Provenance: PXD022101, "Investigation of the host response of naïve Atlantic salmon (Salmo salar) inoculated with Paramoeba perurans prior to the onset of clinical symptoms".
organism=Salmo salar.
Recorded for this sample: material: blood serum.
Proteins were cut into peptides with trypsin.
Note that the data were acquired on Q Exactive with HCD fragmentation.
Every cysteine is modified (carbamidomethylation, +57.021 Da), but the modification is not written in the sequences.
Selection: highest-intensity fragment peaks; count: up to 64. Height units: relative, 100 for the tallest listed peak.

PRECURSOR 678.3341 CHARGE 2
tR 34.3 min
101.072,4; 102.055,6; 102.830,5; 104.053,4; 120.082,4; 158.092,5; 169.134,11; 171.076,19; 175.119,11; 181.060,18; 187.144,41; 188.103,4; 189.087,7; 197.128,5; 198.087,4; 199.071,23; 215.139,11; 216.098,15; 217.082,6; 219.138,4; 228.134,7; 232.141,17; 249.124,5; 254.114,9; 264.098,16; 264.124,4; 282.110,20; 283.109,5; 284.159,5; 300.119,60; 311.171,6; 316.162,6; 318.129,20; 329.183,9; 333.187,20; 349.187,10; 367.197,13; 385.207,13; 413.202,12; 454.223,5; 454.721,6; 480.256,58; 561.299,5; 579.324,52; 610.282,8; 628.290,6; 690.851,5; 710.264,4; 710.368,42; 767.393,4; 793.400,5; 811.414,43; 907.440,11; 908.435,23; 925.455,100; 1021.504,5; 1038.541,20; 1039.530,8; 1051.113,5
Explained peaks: {"y1 +R": 175.119, "y2 +G": 232.141, "y3 +T": 333.187, "y4 +F": 480.256, "y5 +V": 579.324, "y6 +M": 710.368, "y7 +T": 811.414, "y8 +N": 925.455, "y9 +I": 1038.541, "b2 +ES": 217.082, "b3 +T": 318.129, "y1-NH3": 158.092, "y3-NH3": 316.162, "y7-H2O": 793.400, "y8-H2O": 907.440, "y8-NH3": 908.435, "y8-H2O 2+": 454.223, "y8-NH3 2+": 454.721, "y9-NH3": 1021.504, "y10-H2O 2+": 561.299, "b2-H2O": 199.071, "b3-H2O": 300.119, "b4-H2O": 413.202, "b6-H2O": 628.290, "a1": 102.055, "a2": 189.087, "TI-CO internal": 187.144, "NT-CO internal": 188.103, "TI-H2O internal": 197.128, "NT-H2O internal": 198.087, "TI internal": 215.139, "NT internal": 216.098, "IN internal": 228.134, "FT internal": 249.124, "TIN-H2O internal": 311.171, "TIN internal": 329.183, "Imm-M": 104.053, "Imm-F": 120.082}
Candidate sequences: {"ESTINTMVFTGR": 0.99}
Molecular formula: C57H94N16O20S
Theoretical neutral mass: 1354.6551 Da
Error: -1.1 ppm
Explained intensity: 78%
Bond coverage: 10 of 11
Order not fixed by the main ion series: E1-S2